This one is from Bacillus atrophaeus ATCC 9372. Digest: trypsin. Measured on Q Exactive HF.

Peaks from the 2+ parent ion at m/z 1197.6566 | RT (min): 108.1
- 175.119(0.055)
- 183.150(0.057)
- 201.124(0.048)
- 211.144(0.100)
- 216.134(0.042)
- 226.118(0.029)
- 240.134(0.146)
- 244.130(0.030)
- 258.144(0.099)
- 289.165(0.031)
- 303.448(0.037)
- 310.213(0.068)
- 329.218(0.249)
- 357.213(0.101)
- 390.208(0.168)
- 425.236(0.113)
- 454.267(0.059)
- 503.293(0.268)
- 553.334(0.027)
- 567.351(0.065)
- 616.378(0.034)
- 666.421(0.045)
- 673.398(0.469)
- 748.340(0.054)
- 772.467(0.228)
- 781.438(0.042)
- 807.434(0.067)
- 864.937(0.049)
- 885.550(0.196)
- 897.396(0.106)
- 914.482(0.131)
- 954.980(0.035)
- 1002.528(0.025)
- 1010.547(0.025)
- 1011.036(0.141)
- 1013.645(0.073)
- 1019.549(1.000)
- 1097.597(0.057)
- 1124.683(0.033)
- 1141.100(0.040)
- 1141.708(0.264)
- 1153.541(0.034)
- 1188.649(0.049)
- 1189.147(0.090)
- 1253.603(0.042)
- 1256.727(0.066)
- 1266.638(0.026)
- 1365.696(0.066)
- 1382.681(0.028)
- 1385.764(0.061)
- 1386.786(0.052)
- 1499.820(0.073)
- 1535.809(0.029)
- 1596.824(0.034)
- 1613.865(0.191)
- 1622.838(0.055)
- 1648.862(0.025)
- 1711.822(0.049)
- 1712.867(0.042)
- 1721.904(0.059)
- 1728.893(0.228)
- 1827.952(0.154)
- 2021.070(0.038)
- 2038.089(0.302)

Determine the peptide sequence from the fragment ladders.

For the precursor at m/z 1197.6566 in charge state 2+, the neutral mass is 2393.299 Da.

Stepping through the y ions from the C-terminus, beginning from water plus a proton (19.018):
y1 175.119: +156.101 = R
y2 289.165: +114.046 = N
y3 390.208: +101.043 = T
y4 503.293: +113.085 = L/I
y5 616.378: +113.085 = L/I
y6 673.398: +57.020 = G
y7 772.467: +99.069 = V
y8 885.550: +113.083 = L/I
y9 1013.645: +128.095 = K
y10 1141.708: +128.063 = Q
y11 1256.727: +115.019 = D
y12 1385.764: +129.037 = E
y13 1499.820: +114.056 = N
y14 1613.865: +114.045 = N
y15 1728.893: +115.028 = D
y16 1827.952: +99.059 = V
y18 2038.089: +210.137 = a gap that could be L/I + P
Delta mass, final y ion to intact peptide (MH+): 356.22 = residues left unassigned

The b series is read from the N-terminus and starts from a proton (1.007):
b2 201.124: +200.117 = a gap that could be L/I + S, or T + V
b3 258.144: +57.020 = G
b4 357.213: +99.069 = V
b5 454.267: +97.054 = P
b6 567.351: +113.084 = L/I
b7 666.421: +99.070 = V
b8 781.438: +115.017 = D
b 1253.603: +472.165 = residues left unassigned
b 1622.838: +369.235 = residues left unassigned
b 1721.904: +99.066 = V

From these steps alone: <200.117>GVPLVDNNEDQKLVGLLTNR. I and L are not distinguished.

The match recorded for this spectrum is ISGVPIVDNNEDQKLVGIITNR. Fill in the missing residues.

- IS: calculated 200.116, observed 200.117
The whole peptide comes to 2393.291 Da, against 2393.299 measured.

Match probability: 99%
Ions assigned:
y1	175.119
y2	289.165
y3	390.208
y4	503.293
y5	616.378
y6	673.398
y7	772.467
y8	885.550
y9	1013.645
y10	1141.708
y11	1256.727
y12	1385.764
y13	1499.820
y14	1613.865
y14^2	807.434
y15	1728.893
y15^2	864.937
y16	1827.952
y16^2	914.482
y18	2038.089
y18^2	1019.549
y20^2	1097.597
y21^2	1141.100
b2	201.124
b3	258.144
b4	357.213
b5	454.267
b6	567.351
b7	666.421
b8	781.438
b12	1253.603
b15	1622.838
b16	1721.904
y10-17	1124.683
y14-17	1596.824
y18-17	2021.070
y18-18^2	1010.547
y18-17^2	1011.036
b3-18	240.134
a4	329.218
parent-18^2	1188.649
parent-17^2	1189.147
internal PI-28	183.150
internal PI	211.144
internal SGV-18	226.118
internal SGV	244.130
internal VPI	310.213
internal PIVD	425.236